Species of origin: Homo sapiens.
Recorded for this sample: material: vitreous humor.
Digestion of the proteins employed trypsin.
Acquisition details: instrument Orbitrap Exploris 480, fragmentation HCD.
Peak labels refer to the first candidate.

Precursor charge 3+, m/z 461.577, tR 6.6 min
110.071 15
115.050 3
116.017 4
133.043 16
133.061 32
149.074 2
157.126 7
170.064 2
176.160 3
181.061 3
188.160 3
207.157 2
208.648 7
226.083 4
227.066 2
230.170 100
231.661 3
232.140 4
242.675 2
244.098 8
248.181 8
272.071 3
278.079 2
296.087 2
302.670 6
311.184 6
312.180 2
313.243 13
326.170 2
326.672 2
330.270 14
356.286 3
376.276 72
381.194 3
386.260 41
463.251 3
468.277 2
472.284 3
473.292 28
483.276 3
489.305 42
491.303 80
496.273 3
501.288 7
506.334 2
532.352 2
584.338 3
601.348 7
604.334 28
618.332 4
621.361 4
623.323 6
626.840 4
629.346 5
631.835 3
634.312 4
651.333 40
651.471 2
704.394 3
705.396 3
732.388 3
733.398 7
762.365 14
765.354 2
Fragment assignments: 376.28: y1 | 491.30: y2 | 651.33: y3 | 326.17: y3^2 | 489.31: b2 | 604.33: b3 | 302.67: b3^2 | 732.39: b4 | 473.29: y2-H2O | 634.31: y3-NH3 | 762.37: y4-NH3 | 381.19: y4-H2O^2 | 472.28: b2-NH3 | 704.39: a4 | 601.35: K[+229.1629]DQ internal | 133.04: immonium C(cam) | 230.17: cleaved tag
Best match: MK[+229.1629]DQC[+57.0215]DK[+229.1629] (confidence 90%)
Molecular formula: C51[13C]8H101N13[15N]2O18S2
Cleavages seen: 5 of 6
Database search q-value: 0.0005
Source protein: Clusterin (CLU, P10909)
Stretches of unproven order: M1-K2